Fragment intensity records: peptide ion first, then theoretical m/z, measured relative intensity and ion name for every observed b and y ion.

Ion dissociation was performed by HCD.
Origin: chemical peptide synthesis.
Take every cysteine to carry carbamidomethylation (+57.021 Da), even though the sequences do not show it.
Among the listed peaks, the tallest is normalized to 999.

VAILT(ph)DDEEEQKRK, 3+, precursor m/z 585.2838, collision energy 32
147.113/100 y1
171.113/999 b2
284.197/190 b3
303.214/110 y2
431.309/80 y3
473.751/130 y7²⁺
531.265/250 y8²⁺
559.367/130 y4
588.778/310 y9²⁺
688.410/130 y5
735.827/280 y11²⁺
792.369/380 y12²⁺
817.453/130 y6
827.888/260 y13²⁺
946.495/180 y7
1061.522/180 y8
1176.549/120 y9

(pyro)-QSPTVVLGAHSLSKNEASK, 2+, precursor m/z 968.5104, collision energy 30
147.113/70 y1
234.145/230 y2
296.124/40 b3
305.182/260 y3
397.172/609 b4
434.225/120 y4
496.240/999 b5
548.267/230 y5
550.788/60 y10²⁺
586.307/30 y11²⁺
595.309/799 b6
614.818/170 y12²⁺
671.360/280 y13²⁺
676.362/110 y6
708.393/130 b7
720.894/220 y14²⁺
763.394/220 y7
765.414/200 b8
770.428/100 y15²⁺
816.423/70 b16²⁺
836.451/50 b9
851.942/50 b17²⁺
869.478/140 y17²⁺
876.479/150 y8
895.458/40 b18²⁺
963.511/350 y9
973.510/130 b10
1060.542/70 b11
1100.569/430 y10
1171.607/120 y11
1173.626/60 b12
1228.628/729 y12
1260.658/50 b13
1341.712/490 y13
1388.753/70 b14
1440.781/230 y14
1631.839/40 b16

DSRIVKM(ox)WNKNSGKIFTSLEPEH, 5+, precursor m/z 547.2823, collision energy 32
156.077/999 y1
191.590/100 y3²⁺
203.066/20 b2
285.119/110 y2
312.653/20 y5²⁺
359.167/40 b3
382.172/729 y3
423.729/30 b7²⁺
463.575/20 b11³⁺
472.251/50 b4
511.215/140 y4
516.768/40 b8²⁺
554.291/50 b14³⁺
571.320/80 b5
591.986/50 b15³⁺
624.299/90 y5
629.327/30 y11²⁺
637.837/60 b10²⁺
641.009/50 b16³⁺
674.691/30 b17³⁺
694.859/20 b11²⁺
699.415/70 b6
703.702/110 b18³⁺
711.331/90 y6
741.397/20 b19³⁺
766.886/20 b13²⁺
812.378/20 y7
830.933/50 b14²⁺
887.475/30 b15²⁺

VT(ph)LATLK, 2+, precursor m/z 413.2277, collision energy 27
147.113/360 y1
260.197/310 y2
273.186/20 y5²⁺
281.090/160 b2
361.245/440 y3
432.282/919 y4
465.211/10 b4
545.366/999 y5
726.380/160 y6

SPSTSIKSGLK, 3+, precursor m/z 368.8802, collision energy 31
147.113/549 y1
185.092/410 b2
260.197/120 y2
266.676/20 y5²⁺
317.218/180 y3
323.218/50 y6²⁺
366.734/240 y7²⁺
373.172/200 b4
404.250/999 y4
417.258/290 y8²⁺
460.774/509 y9²⁺
509.301/120 y10²⁺
532.345/719 y5
645.429/280 y6
732.461/759 y7
833.509/210 y8
920.541/320 y9

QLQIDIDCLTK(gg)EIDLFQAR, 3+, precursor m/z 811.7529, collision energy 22
175.119/70 y1
242.150/370 b2
246.156/110 y2
370.208/190 b3
374.215/180 y3
431.743/20 y7²⁺
483.293/90 b4
521.283/330 y4
598.320/50 b5
617.333/200 y9²⁺
634.367/210 y5
667.857/180 y10²⁺
711.404/80 b6
721.869/20 b11²⁺
724.399/50 y11²⁺
749.394/749 y6
786.390/70 b12²⁺
804.414/170 y12²⁺
826.430/30 b7
842.932/50 b13²⁺
861.928/490 y13²⁺
900.446/60 b14²⁺
918.470/280 y14²⁺
956.988/20 b15²⁺
975.983/999 y15²⁺
986.461/30 b8
991.521/310 y8
1030.522/20 b16²⁺
1032.525/619 y16²⁺
1096.554/500 y17²⁺
1099.545/40 b9
1153.096/30 y18²⁺
1200.593/40 b10
1233.659/50 y9
1334.706/50 y10

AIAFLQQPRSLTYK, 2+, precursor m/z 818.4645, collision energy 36
147.113/290 y1
185.128/919 b2
256.166/999 b3
310.176/250 y2
403.234/330 b4
411.224/130 y3
496.780/20 y8²⁺
516.318/80 b5
524.308/20 y4
560.809/80 y9²⁺
611.340/60 y5
617.351/110 y10²⁺
690.885/150 y11²⁺
726.404/100 y12²⁺
767.441/80 y6
864.494/889 y7
992.552/470 y8
1025.589/20 b9
1112.621/30 b10
1120.611/729 y9
1225.705/20 b11
1233.695/589 y10
1326.753/30 b12
1380.763/240 y11
1451.801/260 y12

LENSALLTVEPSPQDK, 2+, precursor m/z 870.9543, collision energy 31
147.113/20 y1
243.134/250 b2
262.140/80 y2
357.177/110 b3
390.198/20 y3
444.209/60 b4
487.251/789 y4
515.246/160 b5
557.293/10 y10²⁺
574.283/110 y5
628.330/100 b6
671.336/999 y6
741.414/20 b7
800.378/270 y7
842.462/20 b8
899.447/240 y8
1000.495/609 y9
1113.579/480 y10
1226.663/280 y11
1297.700/80 y12
1384.732/40 y13
1498.775/30 y14

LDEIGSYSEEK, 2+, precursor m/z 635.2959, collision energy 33
147.113/40 y1
229.118/649 b2
276.155/120 y2
358.161/559 b3
405.198/50 y3
471.245/20 b4
492.230/190 y4
655.293/140 y5
742.325/150 y6
799.347/999 y7
912.431/310 y8
1041.474/200 y9
1156.500/200 y10

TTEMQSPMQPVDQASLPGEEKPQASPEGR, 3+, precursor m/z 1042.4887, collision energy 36
175.119/50 y1
181.095/20 y3²⁺
203.103/170 b2
232.140/230 y2
332.145/400 b3
421.212/30 y8²⁺
458.236/300 y4
463.186/90 b4
485.259/20 y9²⁺
545.268/210 y5
591.244/30 b5
616.305/140 y6
642.813/20 y12²⁺
678.276/50 b6
691.339/200 y13²⁺
744.363/50 y7
747.881/30 y14²⁺
791.397/20 y15²⁺
826.916/10 y16²⁺
841.416/999 y8
969.511/240 y9
1046.519/50 y20²⁺
1098.554/140 y10
1224.595/20 y23²⁺
1227.596/40 y11
1284.618/90 y12
1381.671/979 y13
1494.755/80 y14
1581.787/140 y15
1652.824/70 y16
1780.882/30 y17
1895.909/30 y18

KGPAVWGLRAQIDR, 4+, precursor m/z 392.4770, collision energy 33
175.119/270 y1
186.124/20 b2
290.146/20 y2
354.214/260 b4
379.717/20 y6²⁺
403.230/30 y3
436.259/90 y7²⁺
453.282/180 b5
464.770/999 y8²⁺
531.289/20 y4
557.809/519 y9²⁺
602.326/70 y5
607.344/10 y10²⁺
639.378/10 b12²⁺

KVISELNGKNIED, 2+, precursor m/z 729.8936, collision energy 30
134.045/478 y1
228.171/521 b2
263.087/217 y2
341.255/825 b3
428.287/261 b4
542.311/912 b10²⁺
557.329/261 b5
598.854/608 b11²⁺
663.375/565 b12²⁺
670.413/348 b6
675.331/695 y6
784.456/217 b7
789.374/261 y7
902.458/391 y8
969.573/695 b9
1118.532/782 y10
1196.700/304 b11
1231.616/999 y11

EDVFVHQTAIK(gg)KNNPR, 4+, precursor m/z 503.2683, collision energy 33
175.119/60 y1
245.077/80 b2
272.172/130 y2
314.680/40 y5²⁺
386.215/70 y3
435.749/200 y6²⁺
474.264/999 y11³⁺
492.291/150 y7²⁺
500.258/320 y4
507.287/410 y12³⁺
527.809/140 y8²⁺
556.309/659 y13³⁺
578.333/230 y9²⁺
589.332/160 y14³⁺
627.674/70 y15³⁺
628.353/360 y5
642.363/400 y10²⁺
710.892/579 y11²⁺
760.426/90 y12²⁺
833.960/60 y13²⁺
870.490/160 y6
1054.612/40 y8
1155.659/70 y9

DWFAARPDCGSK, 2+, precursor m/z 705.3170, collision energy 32
147.113/229 y1
234.145/177 y2
291.166/114 y3
302.114/999 b2
449.182/239 b3
451.197/520 y4
481.230/104 y9²⁺
520.219/94 b4
554.764/531 y10²⁺
647.803/500 y11²⁺
663.277/323 y6
747.357/219 b6
819.378/166 y7
844.410/94 b7
890.415/385 y8
959.437/468 b8
961.452/791 y9
1108.520/791 y10
1119.468/83 b9
1176.489/104 b10
1263.521/114 b11